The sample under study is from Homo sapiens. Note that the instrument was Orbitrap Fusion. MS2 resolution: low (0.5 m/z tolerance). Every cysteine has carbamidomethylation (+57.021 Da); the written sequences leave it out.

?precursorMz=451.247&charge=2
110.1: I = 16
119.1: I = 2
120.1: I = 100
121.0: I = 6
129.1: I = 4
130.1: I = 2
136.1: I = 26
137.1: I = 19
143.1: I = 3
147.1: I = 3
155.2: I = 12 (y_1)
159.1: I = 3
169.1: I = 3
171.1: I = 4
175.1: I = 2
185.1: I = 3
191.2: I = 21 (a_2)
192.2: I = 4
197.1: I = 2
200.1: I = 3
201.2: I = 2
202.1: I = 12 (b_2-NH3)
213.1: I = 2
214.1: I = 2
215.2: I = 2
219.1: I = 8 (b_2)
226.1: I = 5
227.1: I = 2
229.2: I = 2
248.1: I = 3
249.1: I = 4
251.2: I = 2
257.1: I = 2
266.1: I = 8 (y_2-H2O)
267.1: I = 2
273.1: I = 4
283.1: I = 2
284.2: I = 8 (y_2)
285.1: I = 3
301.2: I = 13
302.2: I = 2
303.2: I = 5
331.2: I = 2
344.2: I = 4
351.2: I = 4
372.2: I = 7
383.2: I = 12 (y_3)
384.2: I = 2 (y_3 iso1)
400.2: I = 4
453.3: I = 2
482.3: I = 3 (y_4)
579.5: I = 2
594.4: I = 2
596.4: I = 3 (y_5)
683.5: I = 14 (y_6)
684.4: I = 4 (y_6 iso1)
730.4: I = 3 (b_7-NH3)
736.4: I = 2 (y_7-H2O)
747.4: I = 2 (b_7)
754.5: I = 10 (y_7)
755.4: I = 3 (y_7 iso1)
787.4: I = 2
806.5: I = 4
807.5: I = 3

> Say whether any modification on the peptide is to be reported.
Yes; a heavy SILAC label on K8.

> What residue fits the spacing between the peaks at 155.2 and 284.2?
A residue mass of 129.0, that of glutamate (E), matches the observed gap of 129.0.

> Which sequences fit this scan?
FASNVVEK(+8)
ID confidence: very strong
Also possible: none

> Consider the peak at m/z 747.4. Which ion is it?
Ion b_7 is the peak at m/z 747.4: the first 7 residues (FASNVVE), charge 1+.

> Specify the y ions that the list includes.
y1, y2, y3, y4, y5, y6 and y7.

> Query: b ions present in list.
b2 and b7.